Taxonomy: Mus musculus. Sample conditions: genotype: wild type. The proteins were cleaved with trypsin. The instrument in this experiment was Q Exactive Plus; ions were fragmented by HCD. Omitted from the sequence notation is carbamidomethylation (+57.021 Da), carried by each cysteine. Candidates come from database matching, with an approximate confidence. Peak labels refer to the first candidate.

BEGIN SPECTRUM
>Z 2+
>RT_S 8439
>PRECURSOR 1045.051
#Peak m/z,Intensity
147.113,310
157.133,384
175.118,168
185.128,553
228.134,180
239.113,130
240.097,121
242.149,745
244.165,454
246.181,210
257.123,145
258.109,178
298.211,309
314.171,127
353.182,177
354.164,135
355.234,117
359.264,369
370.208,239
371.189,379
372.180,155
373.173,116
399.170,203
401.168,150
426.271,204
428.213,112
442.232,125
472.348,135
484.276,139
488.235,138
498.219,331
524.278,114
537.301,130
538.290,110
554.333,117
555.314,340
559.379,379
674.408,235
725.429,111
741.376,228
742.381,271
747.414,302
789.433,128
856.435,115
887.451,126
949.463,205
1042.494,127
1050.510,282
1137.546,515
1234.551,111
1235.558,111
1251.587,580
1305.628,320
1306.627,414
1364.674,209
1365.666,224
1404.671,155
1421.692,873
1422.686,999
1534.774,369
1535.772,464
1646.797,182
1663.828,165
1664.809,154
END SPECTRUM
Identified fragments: 147.113 is y_1 +K; 246.181 is y_2 +V; 359.264 is y_3 +L; 472.348 is y_4 +I; 559.379 is y_5 +S; 674.408 is y_6 +D; 789.433 is y_7 +D; 949.463 is y_8 +C; 1050.510 is y_9 +T; 1137.546 is y_10 +S; 1251.587 is y_11 +N; 1364.674 is y_12 +L; 1421.692 is y_13 +G; 1534.774 is y_14 +L; 1663.828 is y_15 +Q(+0.98); 185.128 is b_2 +AI; 298.211 is b_3 +L; 426.271 is b_4 +Q; 555.314 is b_5 +Q(+0.98); 1234.551 is y_11-NH3; 1404.671 is y_13-NH3; 1646.797 is y_15-NH3; 537.301 is b_5-H2O; 538.290 is b_5-NH3; 157.133 is a_2; 228.134 is int. LN; 242.149 is int. LQ; 258.109 is int. QQ(+0.98); 355.234 is int. ILQ; 371.189 is int. LQQ(+0.98); 428.213 is int. QQ(+0.98)LG; 484.276 is int. ILQQ(+0.98); 1235.558 is y_11-NH3 13C; 1365.666 is y_12 13C; 1422.686 is y_13 13C; 1535.772 is y_14 13C
Possible sequences:
1. AILQQ(+0.98)LGLNSTCDDSILVK: secure, 98%
Chemical formula: C89H153N23O32S
Matched intensity: 68%
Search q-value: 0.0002